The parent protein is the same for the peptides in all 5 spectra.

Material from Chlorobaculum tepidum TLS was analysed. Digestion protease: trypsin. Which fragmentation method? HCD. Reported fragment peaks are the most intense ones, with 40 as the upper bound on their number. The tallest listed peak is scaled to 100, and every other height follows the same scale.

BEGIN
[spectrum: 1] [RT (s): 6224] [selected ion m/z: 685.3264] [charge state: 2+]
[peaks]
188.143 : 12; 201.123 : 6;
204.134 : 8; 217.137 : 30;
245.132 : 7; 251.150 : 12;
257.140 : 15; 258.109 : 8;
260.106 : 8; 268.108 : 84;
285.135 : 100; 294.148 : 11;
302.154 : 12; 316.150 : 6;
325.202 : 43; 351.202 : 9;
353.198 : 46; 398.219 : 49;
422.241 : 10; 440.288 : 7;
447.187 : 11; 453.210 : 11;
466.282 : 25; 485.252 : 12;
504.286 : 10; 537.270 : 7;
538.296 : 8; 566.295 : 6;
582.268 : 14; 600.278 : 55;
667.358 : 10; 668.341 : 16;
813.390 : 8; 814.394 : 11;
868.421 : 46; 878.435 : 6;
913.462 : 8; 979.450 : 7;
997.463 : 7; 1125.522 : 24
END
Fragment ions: y_2 (204.13), y_3 (351.20), y_4 (422.24), y_5 (537.27), y_8 (868.42), y_9 (997.46), y_11 (1125.52), b_2 (245.13), b_3 (302.15), y_9-18 (979.45), a_2 (217.14), int GAE (258.11), int MGA (260.11), int PAYD (447.19)
Putative IDs:
- LMGAEPAYDAFGK	99%

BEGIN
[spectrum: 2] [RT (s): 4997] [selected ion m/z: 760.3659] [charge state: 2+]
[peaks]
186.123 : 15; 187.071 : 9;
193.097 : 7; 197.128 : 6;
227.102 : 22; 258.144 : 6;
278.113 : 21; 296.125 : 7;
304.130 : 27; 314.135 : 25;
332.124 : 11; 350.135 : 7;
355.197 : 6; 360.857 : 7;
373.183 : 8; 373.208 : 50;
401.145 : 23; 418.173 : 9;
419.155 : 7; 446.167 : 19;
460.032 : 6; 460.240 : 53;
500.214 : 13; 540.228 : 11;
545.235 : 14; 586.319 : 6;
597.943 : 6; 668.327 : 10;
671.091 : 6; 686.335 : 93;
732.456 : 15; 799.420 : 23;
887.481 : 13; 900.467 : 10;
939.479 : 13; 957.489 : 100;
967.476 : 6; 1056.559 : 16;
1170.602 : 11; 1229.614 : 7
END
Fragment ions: y_3 (373.21), y_4 (460.24), y_6 (686.34), y_7 (799.42), y_8 (900.47), y_9 (957.49), y_10 (1056.56), y_11 (1170.60), b_2 (187.07), b_3 (350.14), y_2-18 (258.14), y_3-18 (355.20), y_6-18 (668.33), y_9-18 (939.48), b_3-18 (332.12), b_4-18 (446.17), b_5-18 (545.24), int PE (227.10), int YN (278.11), int PES-18 (296.13), int PES (314.14), int PESPE (540.23)
Putative IDs:
- EGYNVGTLPESPEK	99%

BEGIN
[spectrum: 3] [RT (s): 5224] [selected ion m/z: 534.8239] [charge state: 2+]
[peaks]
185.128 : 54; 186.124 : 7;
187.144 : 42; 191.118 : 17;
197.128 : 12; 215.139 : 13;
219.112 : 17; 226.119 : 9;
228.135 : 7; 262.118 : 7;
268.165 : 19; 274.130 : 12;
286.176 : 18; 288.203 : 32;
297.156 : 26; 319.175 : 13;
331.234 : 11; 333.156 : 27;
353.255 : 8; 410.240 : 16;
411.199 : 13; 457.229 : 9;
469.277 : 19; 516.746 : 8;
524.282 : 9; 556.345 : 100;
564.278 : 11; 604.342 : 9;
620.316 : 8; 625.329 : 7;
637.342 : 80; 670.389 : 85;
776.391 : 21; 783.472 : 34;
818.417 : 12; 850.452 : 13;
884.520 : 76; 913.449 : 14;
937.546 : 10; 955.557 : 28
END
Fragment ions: y_3 (331.23), y_5 (556.35), y_6 (670.39), y_7 (783.47), y_8 (884.52), y_9 (955.56), b_2 (185.13), b_3 (286.18), y_9-18 (937.55), y_9-18^2 (469.28), b_3-18 (268.17), int TL-28 (187.14), int TL-18 (197.13), int TL (215.14), int PQ (226.12), int LN (228.14), int PQA (297.16), int PQAI (410.24), int NPQA (411.20)
Putative IDs:
- LATLNPQAIK	99%

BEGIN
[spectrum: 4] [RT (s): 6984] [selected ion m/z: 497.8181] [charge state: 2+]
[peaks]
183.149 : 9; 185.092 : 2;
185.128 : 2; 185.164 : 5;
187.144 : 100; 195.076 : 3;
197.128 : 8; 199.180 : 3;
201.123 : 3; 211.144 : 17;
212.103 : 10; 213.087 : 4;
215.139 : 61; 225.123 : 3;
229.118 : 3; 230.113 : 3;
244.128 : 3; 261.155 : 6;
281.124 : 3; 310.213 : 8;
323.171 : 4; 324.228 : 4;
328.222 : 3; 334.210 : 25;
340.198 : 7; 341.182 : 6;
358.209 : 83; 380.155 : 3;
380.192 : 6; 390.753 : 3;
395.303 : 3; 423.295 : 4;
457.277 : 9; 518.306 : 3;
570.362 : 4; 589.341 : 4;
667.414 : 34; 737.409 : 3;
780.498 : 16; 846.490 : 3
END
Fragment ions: y_2 (261.16), y_3 (358.21), y_4 (457.28), y_5 (570.36), y_6 (667.41), y_6^2 (334.21), y_7 (780.50), y_7^2 (390.75), b_2 (215.14), b_3 (328.22), y_2-17 (244.13), y_3-18 (340.20), y_3-17 (341.18), b_2-18 (197.13), b_3-18 (310.21), a_2 (187.14), int LP-28 (183.15), int LP (211.14), int PN (212.10), int ILP (324.23), int LPLV (423.30)
Putative IDs:
- TILPLVPNK	99%

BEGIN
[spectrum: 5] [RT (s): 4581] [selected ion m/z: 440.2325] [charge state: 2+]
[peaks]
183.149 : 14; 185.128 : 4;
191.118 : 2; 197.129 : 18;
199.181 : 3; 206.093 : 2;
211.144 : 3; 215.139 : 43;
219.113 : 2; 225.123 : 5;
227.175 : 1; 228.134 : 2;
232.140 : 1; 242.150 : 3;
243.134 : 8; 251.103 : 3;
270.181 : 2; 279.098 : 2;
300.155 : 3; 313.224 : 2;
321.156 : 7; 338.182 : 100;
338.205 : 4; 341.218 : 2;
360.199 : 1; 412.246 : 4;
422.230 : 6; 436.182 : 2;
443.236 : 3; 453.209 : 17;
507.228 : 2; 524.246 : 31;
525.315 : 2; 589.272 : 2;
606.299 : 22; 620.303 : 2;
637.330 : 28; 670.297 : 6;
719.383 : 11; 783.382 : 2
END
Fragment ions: y_2 (338.18), y_3 (453.21), y_4 (524.25), y_5 (637.33), b_2 (243.13), y_2-17 (321.16), y_3-17 (436.18), y_5-17 (620.30), b_2-18 (225.12), b_3-18 (338.21), a_2 (215.14), int LA (185.13), int LL-28 (199.18), int LL (227.18), int DY-28 (251.10), int DY (279.10), int LAD (300.16)
Putative IDs:
- ELLADYR	99%

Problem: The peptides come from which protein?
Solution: magnesium chelatase (bchH-3, H2VFJ9).

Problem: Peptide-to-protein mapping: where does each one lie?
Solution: TILPLVPNK (145-153), EGYNVGTLPESPEK (444-457), ELLADYR (650-656), LMGAEPAYDAFGK (942-954), LATLNPQAIK (1220-1229).

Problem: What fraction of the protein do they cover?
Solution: 53 of 1271 amino acid residues (4%).